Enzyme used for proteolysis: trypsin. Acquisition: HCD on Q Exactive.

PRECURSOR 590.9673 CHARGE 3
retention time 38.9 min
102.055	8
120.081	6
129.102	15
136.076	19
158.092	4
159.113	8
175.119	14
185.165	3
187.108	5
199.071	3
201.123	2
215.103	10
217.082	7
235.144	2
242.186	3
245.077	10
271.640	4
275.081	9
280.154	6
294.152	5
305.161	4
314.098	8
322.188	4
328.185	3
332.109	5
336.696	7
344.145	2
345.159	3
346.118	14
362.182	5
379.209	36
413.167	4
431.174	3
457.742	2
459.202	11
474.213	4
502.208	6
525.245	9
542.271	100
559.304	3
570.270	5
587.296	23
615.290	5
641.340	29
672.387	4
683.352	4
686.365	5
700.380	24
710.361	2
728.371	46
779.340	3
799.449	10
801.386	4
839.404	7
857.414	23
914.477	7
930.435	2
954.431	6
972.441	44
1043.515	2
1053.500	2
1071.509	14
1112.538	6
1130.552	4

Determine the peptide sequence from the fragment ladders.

The 3+ precursor at m/z 590.9673 corresponds to a neutral mass of 1769.880 Da.

y ions read from the C-terminal end; the starting point is water plus a proton (19.018):
y1 175.119: +156.101 = R
y2 322.188: +147.069 = F
y3 379.209: +57.021 = G
y4 542.271: +163.062 = Y
y5 641.340: +99.069 = V
y6 728.371: +87.031 = S
y7 857.414: +129.043 = E
y8 972.441: +115.027 = D
y9 1071.509: +99.068 = V
Whole peptide (MH+) minus the last y ion: 699.38 = a stretch of undetermined residues

The b ions, taken from the N-terminus, build up from a proton (1.007):
b2 242.186: +241.179 = perhaps K + L/I (order unknown)
b? 587.296: +345.110 = a stretch of undetermined residues
b? 700.380: +113.084 = L/I
b? 799.449: +99.069 = V
b? 914.477: +115.028 = D
b? 1043.515: +129.038 = E
b? 1130.552: +87.037 = S

That gives {241.179}{345.110}LVDESVYGFR; these steps do not settle the rest. I and L are not distinguished.

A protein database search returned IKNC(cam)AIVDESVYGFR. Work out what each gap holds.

The gap of 241.179 is IK, calculated 241.179.
The gap of 345.110 is NC(cam)A, calculated 345.111.
The whole peptide comes to 1769.877 Da, against 1769.880 measured.

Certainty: 95%
Fragment matches:
102.055  imm E
120.081  imm F
136.076  imm Y
158.092  y1-NH3
159.113  internal-SV-CO
175.119  y1
187.108  internal-SV
199.071  internal-ES-H2O
215.103  internal-VD
217.082  internal-ES
242.186  b2
245.077  internal-DE
271.640  y4 2+
275.081  internal-NC(cam)
294.152  b5 2+
305.161  y2-NH3
314.098  internal-DES-H2O
322.188  y2
328.185  internal-IVD
332.109  internal-DES
344.145  internal-VDE
345.159  internal-C(cam)AI
346.118  internal-NC(cam)A
362.182  y3-NH3
379.209  y3
431.174  internal-VDES
457.742  b8 2+
459.202  internal-NC(cam)AI
474.213  internal-KNC(cam)A
525.245  y4-NH3
542.271  y4
559.304  a5
570.270  b5-NH3
587.296  b5
641.340  y5
672.387  a6
683.352  b6-NH3
700.380  b6
710.361  y6-H2O
728.371  y6
799.449  b7
839.404  y7-H2O
857.414  y7
914.477  b8
954.431  y8-H2O
972.441  y8
1043.515  b9
1053.500  y9-H2O
1071.509  y9
1112.538  b10-H2O
1130.552  b10